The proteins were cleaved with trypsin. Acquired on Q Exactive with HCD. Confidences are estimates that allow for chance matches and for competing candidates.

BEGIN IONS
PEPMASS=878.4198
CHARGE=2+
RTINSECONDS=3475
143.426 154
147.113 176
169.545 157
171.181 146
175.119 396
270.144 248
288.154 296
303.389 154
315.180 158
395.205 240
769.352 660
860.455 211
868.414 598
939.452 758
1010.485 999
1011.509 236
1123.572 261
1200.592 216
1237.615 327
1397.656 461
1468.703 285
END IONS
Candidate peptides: {"SSIAC[Carbamidomethyl]NLAAVSASEGYR": "near certain, 99%"}
Calculated monoisotopic mass: 1754.8257 Da; Precursor mass error: -0.4 ppm; Matched intensity: 77%
Ions assigned: y1 at 175.119 | b3-H2O at 270.144 | b3 at 288.154 | y3 at 395.205 | y7 at 769.352 | y8 at 868.414 | y9 at 939.452 | y10 at 1010.485 | y11 at 1123.572 | y12 at 1237.615 | y13 at 1397.656 | y14 at 1468.703